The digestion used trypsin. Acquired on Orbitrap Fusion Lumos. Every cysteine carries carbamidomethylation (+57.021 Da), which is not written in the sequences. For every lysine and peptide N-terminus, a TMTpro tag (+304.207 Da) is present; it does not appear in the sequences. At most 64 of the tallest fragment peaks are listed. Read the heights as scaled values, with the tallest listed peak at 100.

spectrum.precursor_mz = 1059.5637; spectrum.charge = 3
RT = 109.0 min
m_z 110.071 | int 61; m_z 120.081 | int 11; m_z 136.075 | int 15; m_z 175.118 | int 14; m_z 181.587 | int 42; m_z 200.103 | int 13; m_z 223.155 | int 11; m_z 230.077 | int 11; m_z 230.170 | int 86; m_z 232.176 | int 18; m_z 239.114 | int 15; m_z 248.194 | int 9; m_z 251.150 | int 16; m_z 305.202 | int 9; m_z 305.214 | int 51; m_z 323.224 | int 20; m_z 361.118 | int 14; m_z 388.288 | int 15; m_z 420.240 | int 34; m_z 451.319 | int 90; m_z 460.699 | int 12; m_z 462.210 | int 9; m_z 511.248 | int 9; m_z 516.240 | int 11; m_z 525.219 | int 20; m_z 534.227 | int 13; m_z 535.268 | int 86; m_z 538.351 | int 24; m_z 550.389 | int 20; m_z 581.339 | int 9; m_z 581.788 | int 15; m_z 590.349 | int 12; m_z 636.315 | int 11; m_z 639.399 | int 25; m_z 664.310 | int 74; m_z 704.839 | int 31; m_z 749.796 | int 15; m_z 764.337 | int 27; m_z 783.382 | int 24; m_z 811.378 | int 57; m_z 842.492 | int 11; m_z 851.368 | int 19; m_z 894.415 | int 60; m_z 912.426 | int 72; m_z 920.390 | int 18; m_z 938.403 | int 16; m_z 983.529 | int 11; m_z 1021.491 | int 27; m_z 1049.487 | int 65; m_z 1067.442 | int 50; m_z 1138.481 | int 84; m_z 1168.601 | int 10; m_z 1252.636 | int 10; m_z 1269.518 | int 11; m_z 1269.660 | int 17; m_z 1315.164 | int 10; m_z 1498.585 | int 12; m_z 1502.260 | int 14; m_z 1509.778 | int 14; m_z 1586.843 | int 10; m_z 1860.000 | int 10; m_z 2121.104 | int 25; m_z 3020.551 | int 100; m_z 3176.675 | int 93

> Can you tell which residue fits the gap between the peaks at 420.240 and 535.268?
Delta = 115.028; match: aspartate (D) (residue mass 115.027).

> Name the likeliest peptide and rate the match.
DDEFTHLYTLIVRPDNTYEVK
Estimated probability: 99%

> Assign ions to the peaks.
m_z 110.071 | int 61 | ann H immonium; m_z 120.081 | int 11 | ann F immonium; m_z 136.075 | int 15 | ann Y immonium; m_z 175.118 | int 14 | ann unassigned; m_z 181.587 | int 42 | ann unassigned; m_z 200.103 | int 13 | ann unassigned; m_z 223.155 | int 11 | ann int HL-CO; m_z 230.077 | int 11 | ann int DN; m_z 230.170 | int 86 | ann unassigned; m_z 232.176 | int 18 | ann unassigned; m_z 239.114 | int 15 | ann int TH; m_z 248.194 | int 9 | ann unassigned; m_z 251.150 | int 16 | ann int HL; m_z 305.202 | int 9 | ann unassigned; m_z 305.214 | int 51 | ann intact tag; m_z 323.224 | int 20 | ann unassigned; m_z 361.118 | int 14 | ann unassigned; m_z 388.288 | int 15 | ann unassigned; m_z 420.240 | int 34 | ann b1; m_z 451.319 | int 90 | ann y1; m_z 460.699 | int 12 | ann unassigned; m_z 462.210 | int 9 | ann unassigned; m_z 511.248 | int 9 | ann unassigned; m_z 516.240 | int 11 | ann b6-H2O++; m_z 525.219 | int 20 | ann unassigned; m_z 534.227 | int 13 | ann unassigned; m_z 535.268 | int 86 | ann b2; m_z 538.351 | int 24 | ann unassigned; m_z 550.389 | int 20 | ann y2; m_z 581.339 | int 9 | ann unassigned; m_z 581.788 | int 15 | ann b7++; m_z 590.349 | int 12 | ann unassigned; m_z 636.315 | int 11 | ann a3; m_z 639.399 | int 25 | ann unassigned; m_z 664.310 | int 74 | ann b3; m_z 704.839 | int 31 | ann b9-H2O++; m_z 749.796 | int 15 | ann unassigned; m_z 764.337 | int 27 | ann unassigned; m_z 783.382 | int 24 | ann a4; m_z 811.378 | int 57 | ann b4; m_z 842.492 | int 11 | ann y4; m_z 851.368 | int 19 | ann unassigned; m_z 894.415 | int 60 | ann b5-H2O; m_z 912.426 | int 72 | ann b5; m_z 920.390 | int 18 | ann unassigned; m_z 938.403 | int 16 | ann unassigned; m_z 983.529 | int 11 | ann unassigned; m_z 1021.491 | int 27 | ann a6; m_z 1049.487 | int 65 | ann b6; m_z 1067.442 | int 50 | ann unassigned; m_z 1138.481 | int 84 | ann unassigned; m_z 1168.601 | int 10 | ann unassigned; m_z 1252.636 | int 10 | ann y8-NH3; m_z 1269.518 | int 11 | ann unassigned; m_z 1269.660 | int 17 | ann y8; m_z 1315.164 | int 10 | ann unassigned; m_z 1498.585 | int 12 | ann unassigned; m_z 1502.260 | int 14 | ann unassigned; m_z 1509.778 | int 14 | ann unassigned; m_z 1586.843 | int 10 | ann unassigned; m_z 1860.000 | int 10 | ann unassigned; m_z 2121.104 | int 25 | ann unassigned; m_z 3020.551 | int 100 | ann unassigned; m_z 3176.675 | int 93 | ann prec

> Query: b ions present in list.
b1, b2, b3, b4, b5, b6 and b7.

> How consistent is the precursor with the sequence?
The expected m/z is 1059.5635, making the error +0.2 ppm.

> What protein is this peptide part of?
Calreticulin (Calr, P14211), residues 165 to 185.

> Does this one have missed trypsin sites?
No.